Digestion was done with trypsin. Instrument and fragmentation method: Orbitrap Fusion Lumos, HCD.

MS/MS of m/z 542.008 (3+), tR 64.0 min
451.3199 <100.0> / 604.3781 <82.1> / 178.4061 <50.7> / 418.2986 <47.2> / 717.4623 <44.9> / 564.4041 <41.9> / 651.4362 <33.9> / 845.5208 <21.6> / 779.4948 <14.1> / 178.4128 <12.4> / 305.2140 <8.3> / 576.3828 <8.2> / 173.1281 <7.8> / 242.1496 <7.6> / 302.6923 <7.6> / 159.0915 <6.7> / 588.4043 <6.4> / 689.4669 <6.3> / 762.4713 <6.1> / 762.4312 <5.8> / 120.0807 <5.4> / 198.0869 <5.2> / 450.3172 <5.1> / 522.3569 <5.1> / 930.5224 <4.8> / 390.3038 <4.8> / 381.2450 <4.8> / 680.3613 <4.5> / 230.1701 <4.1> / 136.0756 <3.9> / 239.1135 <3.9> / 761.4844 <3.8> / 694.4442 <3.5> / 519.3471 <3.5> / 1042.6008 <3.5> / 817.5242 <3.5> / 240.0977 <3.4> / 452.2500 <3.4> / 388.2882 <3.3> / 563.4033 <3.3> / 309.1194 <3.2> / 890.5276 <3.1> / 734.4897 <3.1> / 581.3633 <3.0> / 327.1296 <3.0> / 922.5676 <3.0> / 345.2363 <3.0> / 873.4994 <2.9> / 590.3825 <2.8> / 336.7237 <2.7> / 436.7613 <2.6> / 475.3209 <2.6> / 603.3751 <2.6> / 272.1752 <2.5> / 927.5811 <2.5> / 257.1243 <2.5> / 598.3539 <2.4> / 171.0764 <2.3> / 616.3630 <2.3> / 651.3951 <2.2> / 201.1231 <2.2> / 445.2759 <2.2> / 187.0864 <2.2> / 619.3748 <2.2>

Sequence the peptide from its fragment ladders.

The precursor m/z of 542.008 at charge 3+ translates to a neutral mass of 1623.002 Da.

y series, read from the C-terminus, starting from water plus a proton (19.018):
y1 451.3199: +432.3021 = K(+304.21)
y2 564.4041: +113.0842 = L/I
y3 651.4362: +87.0321 = S
y4 779.4948: +128.0586 = Q
Gap from the last y ion to MH+: 844.51 = a gap, left open

Take a proton (1.007) as the start and read the b series from the N-terminus:
b1 418.2986: +417.2913 = L/I with the terminal +304.21
b2 604.3781: +186.0795 = W
b3 717.4623: +113.0842 = L/I
b4 845.5208: +128.0585 = Q

Assigned peptide [+304.2071]-LWLQQSIK[+304.2071], theoretical mass 1623.001 Da. The masses do not tell L from I, so that choice is not read from the ladders.

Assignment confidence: 99%
Assignments: 451.3199: y1; 604.3781: b2; 418.2986: b1; 717.4623: b3; 564.4041: y2; 651.4362: y3; 845.5208: b4; 779.4948: y4; 305.2140: tag ion; 576.3828: a2; 173.1281: internal SI-CO; 242.1496: internal LQ; 159.0915: imm W; 689.4669: a3; 762.4713: y4-NH3; 390.3038: a1; 381.2450: y4-H2O²⁺; 761.4844: y4-H2O; 1042.6008: b6-H2O; 817.5242: a4; 890.5276: y5-NH3; 257.1243: internal QQ; 201.1231: internal SI; 445.2759: y5-H2O²⁺